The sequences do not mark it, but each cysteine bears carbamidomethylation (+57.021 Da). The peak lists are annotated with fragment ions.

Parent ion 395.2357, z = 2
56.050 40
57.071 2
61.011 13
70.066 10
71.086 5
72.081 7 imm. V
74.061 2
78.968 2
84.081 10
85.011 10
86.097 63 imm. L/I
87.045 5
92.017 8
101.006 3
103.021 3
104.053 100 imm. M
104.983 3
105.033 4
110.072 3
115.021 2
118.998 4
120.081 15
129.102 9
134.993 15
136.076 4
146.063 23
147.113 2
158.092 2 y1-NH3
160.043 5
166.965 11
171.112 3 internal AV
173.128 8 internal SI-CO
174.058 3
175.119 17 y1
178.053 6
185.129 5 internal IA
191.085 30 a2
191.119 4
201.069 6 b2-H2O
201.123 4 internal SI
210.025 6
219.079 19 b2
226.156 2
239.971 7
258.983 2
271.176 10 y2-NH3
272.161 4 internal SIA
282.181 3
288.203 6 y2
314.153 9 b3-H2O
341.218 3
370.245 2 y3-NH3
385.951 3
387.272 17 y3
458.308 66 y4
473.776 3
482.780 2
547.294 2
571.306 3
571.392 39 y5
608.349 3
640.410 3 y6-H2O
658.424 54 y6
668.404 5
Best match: MSIAVLR
Certainty: secure
Modified residues: none | Chemical formula: C34H64N10O9S | Intensity explained: 63% | Backbone bonds with an ion: 6 of 6 | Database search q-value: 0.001 | Measured neutral mass: 788.457 Da | Peptide ends: one end was not made by the enzyme | Order not fixed by the main ion series: none

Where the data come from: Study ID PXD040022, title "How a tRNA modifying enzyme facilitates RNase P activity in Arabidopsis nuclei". The biological source of the sample is Nicotiana benthamiana. Conditions of this sample: material: leaves; extract: immunoprecipitation. Protein cleavage by trypsin. Measured on Q Exactive.